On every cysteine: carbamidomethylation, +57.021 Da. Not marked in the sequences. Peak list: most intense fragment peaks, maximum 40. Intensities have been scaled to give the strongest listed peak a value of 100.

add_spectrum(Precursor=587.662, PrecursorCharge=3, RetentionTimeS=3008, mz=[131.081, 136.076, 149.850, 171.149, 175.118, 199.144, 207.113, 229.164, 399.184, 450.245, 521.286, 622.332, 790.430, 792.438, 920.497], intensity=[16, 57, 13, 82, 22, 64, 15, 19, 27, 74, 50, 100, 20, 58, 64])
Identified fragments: 171.149 = a2, 175.118 = y1, 199.144 = b2, 450.245 = y4, 521.286 = y5, 622.332 = y6, 792.438 = y8, 920.497 = y10
Top candidate: VVITGGGSGIGAGLTAGFAR [0.90]
Modified residues: none | Bond coverage: 7 of 19 | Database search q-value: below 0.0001 | From protein: D-xylose 1-dehydrogenase (xylB, B8H1Z0) | Taxon: Caulobacter vibrioides

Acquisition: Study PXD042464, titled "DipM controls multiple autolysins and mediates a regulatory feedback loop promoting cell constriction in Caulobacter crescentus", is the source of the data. Organism: Caulobacter vibrioides. The sample: strain: NA1000 derivative; material: cells; extract: anti-FLAG co-immunoprecipitation after formaldehyde crosslinking. Proteolysis: trypsin. The peptide ions were fragmented by HCD; the mass spectrometer was Q Exactive Plus.